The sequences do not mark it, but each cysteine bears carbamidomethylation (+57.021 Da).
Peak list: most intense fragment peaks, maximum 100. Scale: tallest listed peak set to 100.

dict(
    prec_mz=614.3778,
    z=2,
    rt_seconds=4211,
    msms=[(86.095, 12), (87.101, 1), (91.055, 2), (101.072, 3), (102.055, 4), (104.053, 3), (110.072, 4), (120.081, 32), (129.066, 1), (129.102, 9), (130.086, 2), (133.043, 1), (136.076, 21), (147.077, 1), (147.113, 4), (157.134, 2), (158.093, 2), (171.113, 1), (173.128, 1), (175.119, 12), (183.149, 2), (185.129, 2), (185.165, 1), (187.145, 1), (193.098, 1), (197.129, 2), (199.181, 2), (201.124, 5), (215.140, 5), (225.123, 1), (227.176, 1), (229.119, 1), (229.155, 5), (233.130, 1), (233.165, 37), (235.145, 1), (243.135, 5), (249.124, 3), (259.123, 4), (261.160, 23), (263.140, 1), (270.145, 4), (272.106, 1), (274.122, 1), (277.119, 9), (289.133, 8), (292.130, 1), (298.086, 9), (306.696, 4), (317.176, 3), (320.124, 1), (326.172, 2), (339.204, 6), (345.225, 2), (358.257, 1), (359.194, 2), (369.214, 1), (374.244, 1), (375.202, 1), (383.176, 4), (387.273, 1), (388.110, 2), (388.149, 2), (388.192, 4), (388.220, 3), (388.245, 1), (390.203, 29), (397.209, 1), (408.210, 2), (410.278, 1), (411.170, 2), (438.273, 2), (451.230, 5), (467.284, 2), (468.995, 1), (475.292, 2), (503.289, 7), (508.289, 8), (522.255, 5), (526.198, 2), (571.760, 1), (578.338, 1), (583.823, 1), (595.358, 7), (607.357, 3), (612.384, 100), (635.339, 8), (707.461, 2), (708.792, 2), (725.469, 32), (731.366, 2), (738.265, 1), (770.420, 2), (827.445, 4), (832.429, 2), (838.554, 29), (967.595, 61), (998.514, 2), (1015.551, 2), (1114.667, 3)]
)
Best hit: LFEIIPQLVR
Confidence: 0.99
Molecular formula: C59H98N14O14; Precursor error: +1.9 ppm; Share of listed intensity explained: 69%; Bond coverage: 7 of 9; Source protein: Flagellar biosynthetic protein FliQ (fliQ, A0A0B7GXC4); Location: 80-89; Observed mass: 1226.741 Da; Order taken from the database: P6-Q7, L8-V9
Assigned peaks: 175.119 is y1; 387.273 is y3; 612.384 is y5; 306.696 is y5^2; 725.469 is y6; 838.554 is y7; 967.595 is y8; 1114.667 is y9; 261.160 is b2; 390.203 is b3; 503.289 is b4; 158.093 is y1-NH3; 595.358 is y5-NH3; 475.292 is y8-H2O^2; 233.165 is a2; 199.181 is int II-CO; 215.140 is int EI-CO; 225.123 is int EI-H2O; 227.176 is int II; 243.135 is int EI; 249.124 is int FE-CO; 277.119 is int FE; 339.204 is int IPQ; 438.273 is int PQLV; 86.095 is Imm-L/I; 101.072 is Imm-Q; 102.055 is Imm-E; 120.081 is Imm-F

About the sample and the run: Sample conditions: organism: Treponema phagedenis; material: cell pellet. The proteins underwent trypsin digestion. The experiment used Q Exactive as its mass spectrometer.